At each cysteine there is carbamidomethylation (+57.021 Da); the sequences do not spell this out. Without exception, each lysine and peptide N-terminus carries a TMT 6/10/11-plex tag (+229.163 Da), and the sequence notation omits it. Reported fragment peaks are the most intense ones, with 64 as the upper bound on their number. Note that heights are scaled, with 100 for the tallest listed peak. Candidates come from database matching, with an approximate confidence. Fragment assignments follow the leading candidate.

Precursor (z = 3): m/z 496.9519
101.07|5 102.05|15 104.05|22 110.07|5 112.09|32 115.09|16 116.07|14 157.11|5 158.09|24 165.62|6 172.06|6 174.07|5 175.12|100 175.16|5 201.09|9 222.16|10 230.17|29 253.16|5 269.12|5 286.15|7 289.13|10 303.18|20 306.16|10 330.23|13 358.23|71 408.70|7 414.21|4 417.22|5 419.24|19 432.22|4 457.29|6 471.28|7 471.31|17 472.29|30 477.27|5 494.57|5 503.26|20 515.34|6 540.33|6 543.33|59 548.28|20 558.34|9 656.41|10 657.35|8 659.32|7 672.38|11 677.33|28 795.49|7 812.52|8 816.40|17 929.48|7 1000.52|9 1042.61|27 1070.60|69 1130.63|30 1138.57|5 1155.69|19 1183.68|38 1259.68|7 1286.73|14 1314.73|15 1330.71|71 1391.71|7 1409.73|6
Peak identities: 175.12 (y1); 306.16 (y2); 419.24 (y3); 548.28 (y4); 677.33 (y5); 417.22 (y6^2); 1130.63 (y9); 472.29 (b2); 543.33 (b3); 656.41 (b4); 812.52 (b5); 471.28 (b6^2); 1070.60 (b7); 1183.68 (b8); 1314.73 (b9); 157.11 (y1-H2O); 158.09 (y1-NH3); 289.13 (y2-NH3); 659.32 (y5-H2O); 816.40 (y6-NH3); 408.70 (y6-NH3^2); 929.48 (y7-NH3); 1000.52 (y8-NH3); 795.49 (b5-NH3); 515.34 (a3); 1042.61 (a7); 1155.69 (a8); 1286.73 (a9); 286.15 (internal RE); 102.05 (imm E); 104.05 (imm M); 112.09 (imm R-NH3); 230.17 (tag ion)
Assignment: ELALREELMR
Confidence: firm
PTMs: only the fixed ones; Mass error: +0.4 ppm; Share of listed intensity explained: 65%; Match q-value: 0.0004; Neutral mass: 1487.834 Da; Stretches of unproven order: none

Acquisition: Source species: Nematostella vectensis. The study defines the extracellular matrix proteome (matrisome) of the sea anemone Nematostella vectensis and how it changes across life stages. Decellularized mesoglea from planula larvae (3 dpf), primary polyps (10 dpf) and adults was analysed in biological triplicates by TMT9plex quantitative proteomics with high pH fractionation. Sample details: material: decellularized mesoglea (extracellular matrix). Proteolysis was carried out with trypsin. MS used: Q Exactive.